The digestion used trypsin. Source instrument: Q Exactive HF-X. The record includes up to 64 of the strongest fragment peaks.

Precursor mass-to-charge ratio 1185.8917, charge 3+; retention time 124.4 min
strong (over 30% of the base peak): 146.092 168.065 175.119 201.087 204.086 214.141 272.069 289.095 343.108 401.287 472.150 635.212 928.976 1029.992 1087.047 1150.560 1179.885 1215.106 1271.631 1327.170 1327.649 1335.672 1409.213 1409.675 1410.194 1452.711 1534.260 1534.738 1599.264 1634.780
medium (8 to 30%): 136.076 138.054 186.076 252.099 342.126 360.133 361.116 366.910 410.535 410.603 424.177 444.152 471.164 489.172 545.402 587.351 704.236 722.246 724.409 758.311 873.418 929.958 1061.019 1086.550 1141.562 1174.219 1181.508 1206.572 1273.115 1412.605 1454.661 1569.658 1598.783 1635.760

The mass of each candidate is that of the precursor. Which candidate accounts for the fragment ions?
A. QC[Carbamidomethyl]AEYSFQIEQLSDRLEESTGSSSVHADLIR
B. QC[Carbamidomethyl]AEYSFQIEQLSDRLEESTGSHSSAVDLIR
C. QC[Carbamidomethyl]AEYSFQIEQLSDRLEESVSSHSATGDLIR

Pick A, QC[Carbamidomethyl]AEYSFQIEQLSDRLEESTGSSSVHADLIR. A count of matched b and y ions gives 18 for A, 16 for B and 16 for C.

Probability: 99%
Fragment assignments:
1452.711,y26^2+
1179.885,parent-H2O^3+
1215.106,y22^2+
343.108,b3-NH3
472.150,b4-NH3
1409.213,y25^2+
401.287,y3
1029.992,y19^2+
1271.631,y23^2+
201.087,internal-AE
289.095,b2
1150.560,y21^2+
928.976,y17^2+
1087.047,y20^2+ M+1
1335.672,y24^2+
1534.260,y27^2+
175.119,y1
272.069,b2-NH3
1327.170,y24-NH3^2+
635.212,b5-NH3
471.164,b4-H2O
1569.658,b28-NH3^2+
1598.783,y28^2+
1141.562,y21-H2O^2+
1086.550,y20^2+
587.351,y5
724.409,y6
360.133,b3
1206.572,y22-NH3^2+
489.172,b4
722.246,b6-NH3
361.116,internal-C[Carbamidomethyl]AE
342.126,b3-H2O
136.076,imm. Y